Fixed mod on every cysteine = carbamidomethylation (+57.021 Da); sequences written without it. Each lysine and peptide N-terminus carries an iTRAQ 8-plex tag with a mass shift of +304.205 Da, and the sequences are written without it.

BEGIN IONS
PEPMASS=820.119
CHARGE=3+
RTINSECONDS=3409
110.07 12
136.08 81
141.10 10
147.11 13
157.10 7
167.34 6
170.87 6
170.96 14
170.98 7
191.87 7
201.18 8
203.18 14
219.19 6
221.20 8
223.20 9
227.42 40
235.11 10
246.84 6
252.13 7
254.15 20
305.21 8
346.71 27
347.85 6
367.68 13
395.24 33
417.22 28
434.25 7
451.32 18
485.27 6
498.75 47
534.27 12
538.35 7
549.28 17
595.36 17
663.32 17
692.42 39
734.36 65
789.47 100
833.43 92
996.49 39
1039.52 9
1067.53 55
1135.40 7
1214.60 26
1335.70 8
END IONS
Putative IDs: {"EN(deam)NAVYAFLGLTAPPGSK": "95%"}
Modified residues: deamidation on N2; Intensity explained: 66%; Taxon: Capra hircus; Measured neutral mass: 2457.335 Da
Fragment annotation:
- 136.08: Y immonium
- 252.13: internal PPG
- 305.21: whole tag
- 346.71: y4++
- 395.24: y5++
- 434.25: b1+
- 451.32: y1+
- 538.35: y2+
- 549.28: b2+
- 595.36: y3+
- 663.32: b3+
- 692.42: y4+
- 734.36: b4+
- 789.47: y5+
- 833.43: b5+
- 996.49: b6+
- 1067.53: b7+
- 1214.60: b8+

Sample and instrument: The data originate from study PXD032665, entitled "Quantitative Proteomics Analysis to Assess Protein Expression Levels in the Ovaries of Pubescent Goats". Biological source: Capra hircus. The peptides result from digestion with trypsin. MS instrument: Q Exactive HF.